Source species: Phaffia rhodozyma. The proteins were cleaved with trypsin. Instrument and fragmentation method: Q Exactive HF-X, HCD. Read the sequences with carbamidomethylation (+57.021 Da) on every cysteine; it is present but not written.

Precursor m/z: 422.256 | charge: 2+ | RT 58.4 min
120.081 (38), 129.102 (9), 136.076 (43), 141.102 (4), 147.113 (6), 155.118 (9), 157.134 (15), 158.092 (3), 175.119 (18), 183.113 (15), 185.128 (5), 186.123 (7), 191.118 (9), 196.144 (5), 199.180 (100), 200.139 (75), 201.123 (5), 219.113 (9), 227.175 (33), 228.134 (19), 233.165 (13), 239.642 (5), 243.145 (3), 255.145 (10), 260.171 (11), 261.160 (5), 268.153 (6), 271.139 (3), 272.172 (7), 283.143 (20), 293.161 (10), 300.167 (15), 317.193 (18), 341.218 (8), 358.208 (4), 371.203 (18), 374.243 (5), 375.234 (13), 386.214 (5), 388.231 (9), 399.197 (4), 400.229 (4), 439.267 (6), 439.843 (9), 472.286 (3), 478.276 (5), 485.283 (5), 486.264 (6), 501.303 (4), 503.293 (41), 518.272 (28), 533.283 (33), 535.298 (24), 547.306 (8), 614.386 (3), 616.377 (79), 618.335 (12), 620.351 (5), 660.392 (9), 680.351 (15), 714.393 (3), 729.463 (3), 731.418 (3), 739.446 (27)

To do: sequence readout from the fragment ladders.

Converting the precursor at m/z 422.256 (2+) to neutral mass gives 842.497 Da.

y series (read from the C-terminus; start 19.018, water plus a proton):
y1 175.119: +156.101 = R
y3 375.234: +200.115 = perhaps L/I + S, or T + V (order unknown)
y4 503.293: +128.059 = Q
y5 616.377: +113.084 = L/I
y6 729.463: +113.086 = L/I
Difference between MH+ and the last y ion: 114.04 = N

The b series goes from the N-terminus, and its starting value is a proton (1.007):
b2 228.134: +227.127 = perhaps A + R, or L/I + N, or Q + V (order unknown)
b3 341.218: +113.084 = L/I

Partial sequence: NLLQ[200.115 Da]R. Read L as L or I.

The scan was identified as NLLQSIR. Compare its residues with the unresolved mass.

SI accounts for the 200.115 gap (calc. 200.116).
The whole peptide comes to 842.497 Da, against 842.497 measured.

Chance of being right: 0.99
What each peak is: y5+ = 616.377; a2+ = 200.139; y4+ = 503.293; b2+ = 228.134; y1+ = 175.119; y3+ = 375.234; b3+ = 341.218; y4-NH3+ = 486.264; y4-H2O+ = 485.283; y3-NH3+ = 358.208; y6+ = 729.463; y1-NH3+ = 158.092; y4-H2O++ = 243.145